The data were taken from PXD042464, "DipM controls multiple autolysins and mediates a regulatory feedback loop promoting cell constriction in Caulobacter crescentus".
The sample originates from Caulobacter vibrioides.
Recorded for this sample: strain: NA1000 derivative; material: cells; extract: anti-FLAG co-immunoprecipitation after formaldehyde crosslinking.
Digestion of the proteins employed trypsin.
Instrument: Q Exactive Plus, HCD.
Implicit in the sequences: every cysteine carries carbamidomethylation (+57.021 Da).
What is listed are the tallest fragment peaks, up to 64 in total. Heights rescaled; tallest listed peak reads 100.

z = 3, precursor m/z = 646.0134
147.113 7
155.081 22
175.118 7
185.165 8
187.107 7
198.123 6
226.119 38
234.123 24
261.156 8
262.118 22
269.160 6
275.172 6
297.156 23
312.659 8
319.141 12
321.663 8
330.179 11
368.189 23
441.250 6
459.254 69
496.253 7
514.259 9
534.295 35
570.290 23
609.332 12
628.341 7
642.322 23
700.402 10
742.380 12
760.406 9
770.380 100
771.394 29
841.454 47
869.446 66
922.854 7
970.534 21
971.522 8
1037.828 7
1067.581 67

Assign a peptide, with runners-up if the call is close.
ERLDQQVPGAAALQPTNK 99%

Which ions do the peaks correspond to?
147.11: y1, 155.08: int. PG, 198.12: int. QP-CO, 226.12: int. QP, 261.16: y2, 297.16: int. PGAA, 312.66: b5-H2O^2+, 321.66: b5^2+, 441.25: y4-H2O, 459.25: y4, 496.25: b4-H2O, 514.26: b4, 534.30: y11^2+, 570.29: y5-NH3, 642.32: b5, 700.40: y6, 742.38: a6, 760.41: y15-H2O^2+, 770.38: b6, 841.45: a7, 869.45: b7, 970.53: y10, 1067.58: y11